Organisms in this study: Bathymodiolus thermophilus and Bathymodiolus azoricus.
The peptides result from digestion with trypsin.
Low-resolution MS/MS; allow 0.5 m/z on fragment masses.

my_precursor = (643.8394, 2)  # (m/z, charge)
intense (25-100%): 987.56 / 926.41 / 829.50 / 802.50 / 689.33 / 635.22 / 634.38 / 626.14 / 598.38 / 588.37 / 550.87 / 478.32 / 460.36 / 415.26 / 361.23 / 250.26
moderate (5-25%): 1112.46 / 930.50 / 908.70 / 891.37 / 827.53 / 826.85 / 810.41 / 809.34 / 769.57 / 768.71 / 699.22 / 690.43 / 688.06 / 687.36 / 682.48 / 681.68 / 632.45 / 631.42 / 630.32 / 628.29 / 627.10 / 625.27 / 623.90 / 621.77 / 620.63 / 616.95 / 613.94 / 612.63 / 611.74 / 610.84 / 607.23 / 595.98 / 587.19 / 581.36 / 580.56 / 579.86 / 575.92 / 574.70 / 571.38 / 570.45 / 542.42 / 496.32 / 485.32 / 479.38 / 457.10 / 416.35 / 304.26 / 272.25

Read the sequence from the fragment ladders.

Precursor record: m/z 643.8394 | charge 2+ | neutral mass 1285.664 Da.

The y ladder begins at 19.018 (water plus a proton) and is read from the C-terminus:
y2 304.26: +285.24 = a gap that fits E + R, or V + W (order open)
y3 361.23: +56.97 = G
y4 460.36: +99.13 = V
y5 588.37: +128.01 = K/Q
y6 689.33: +100.96 = T
y7 802.50: +113.17 = L/I
y8 930.50: +128.00 = K/Q
y9 987.56: +57.06 = G
Last y ion to MH+: 299.11 = a gap that fits L/I + W (order open)

Take a proton (1.007) as the start and read the b series from the N-terminus:
b(n) 485.32: +484.31 = an unassigned stretch
b(n) 598.38: +113.06 = L/I
b(n) 827.53: +229.15 = a gap that fits D + N, or K/Q + T (order open)
b(n) 926.41: +98.88 = V
b(n) 1112.46: +186.05 = a gap that fits W, or A + D, or E + G, or S + V (order open)
Gap from the last b ion to MH+ - H2O: 156.20 = R

b 1112.46 plus y 304.26 differs from the neutral mass plus two protons by 129.04 = E

So far the sequence reads [gap 299.11]G(K/Q)LT(K/Q)VGER, with masses in place of the unread parts. Read L as L or I.

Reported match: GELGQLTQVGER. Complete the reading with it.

299.11: GEL, 299.148 by calculation
The whole peptide comes to 1285.663 Da, against 1285.664 measured.

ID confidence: 99%
What each peak is:
  272.25 a3
  304.26 y2
  361.23 y3
  460.36 y4
  485.32 b5
  550.87 y10^2
  581.36 b6-NH3
  588.37 y5
  598.38 b6
  634.38 parent-H2O^2
  689.33 y6
  690.43 y6+i
  802.50 y7
  827.53 b8
  926.41 b9
  930.50 y8
  987.56 y9
  1112.46 b11